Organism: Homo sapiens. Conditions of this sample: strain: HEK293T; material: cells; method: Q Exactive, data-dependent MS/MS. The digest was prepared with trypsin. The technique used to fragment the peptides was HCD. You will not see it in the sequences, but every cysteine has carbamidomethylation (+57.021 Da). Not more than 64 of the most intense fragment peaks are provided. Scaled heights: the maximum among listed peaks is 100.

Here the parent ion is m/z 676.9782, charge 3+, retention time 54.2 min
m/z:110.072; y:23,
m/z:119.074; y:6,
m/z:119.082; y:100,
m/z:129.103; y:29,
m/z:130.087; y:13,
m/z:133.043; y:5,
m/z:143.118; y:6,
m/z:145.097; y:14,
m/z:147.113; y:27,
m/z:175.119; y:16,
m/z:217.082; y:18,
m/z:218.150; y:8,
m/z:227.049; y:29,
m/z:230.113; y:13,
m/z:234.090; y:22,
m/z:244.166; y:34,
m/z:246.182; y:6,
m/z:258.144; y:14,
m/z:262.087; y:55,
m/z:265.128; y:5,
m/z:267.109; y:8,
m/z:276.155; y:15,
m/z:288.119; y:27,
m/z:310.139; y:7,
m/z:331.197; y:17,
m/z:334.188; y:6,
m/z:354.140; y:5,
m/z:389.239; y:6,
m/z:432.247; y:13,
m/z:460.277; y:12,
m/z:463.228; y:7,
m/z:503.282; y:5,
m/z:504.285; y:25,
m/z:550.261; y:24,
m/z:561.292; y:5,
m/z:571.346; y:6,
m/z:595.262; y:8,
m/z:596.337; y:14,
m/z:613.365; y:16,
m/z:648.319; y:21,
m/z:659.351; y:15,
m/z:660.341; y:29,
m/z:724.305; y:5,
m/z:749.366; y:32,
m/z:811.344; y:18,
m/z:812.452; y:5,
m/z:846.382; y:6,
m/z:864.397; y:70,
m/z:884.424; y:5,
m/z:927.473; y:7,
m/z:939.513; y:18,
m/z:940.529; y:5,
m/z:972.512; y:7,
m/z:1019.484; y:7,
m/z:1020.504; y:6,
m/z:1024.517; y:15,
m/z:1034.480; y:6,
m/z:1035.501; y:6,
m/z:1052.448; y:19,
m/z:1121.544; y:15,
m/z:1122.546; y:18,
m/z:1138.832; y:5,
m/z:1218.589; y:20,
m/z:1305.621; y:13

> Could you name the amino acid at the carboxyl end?
Lysine (K).

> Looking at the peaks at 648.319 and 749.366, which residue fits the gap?
The peaks are 101.047 apart, matching threonine (T) with residue mass 101.048.

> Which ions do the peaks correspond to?
y8 (864.397), b2 (262.087), y2 (244.166), y7 (749.366), y1-H2O (129.103), y1 (147.113), internal PVHES (550.261), imm. H (110.072), a2 (234.090), y6 (648.319), y12 (1218.589), b10 (1052.448), b7 (811.344), y11 isotope (1122.546), internal ES (217.082), y3 (331.197), y11 (1121.544), internal SGI (258.144), y1-NH3 (130.087), y4 (432.247), y13 (1305.621), b5 (595.262), internal HE (267.109), internal PVHE (463.228), internal PVH (334.188), y8-H2O (846.382), y17++ (884.424), internal HES (354.140), y5 (561.292), b6 (724.305), imm. C(cam) (133.043)

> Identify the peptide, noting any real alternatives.
TCPVHESPSGIDTSETSPK 99%

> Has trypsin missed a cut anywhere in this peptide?
No missed sites.

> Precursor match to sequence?
Calculated m/z: 676.9775; error: +1.1 ppm.

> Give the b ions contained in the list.
b2, b5, b6, b7 and b10.

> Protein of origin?
GON-4-like protein (GON4L, Q3T8J9), residues 2091 to 2109.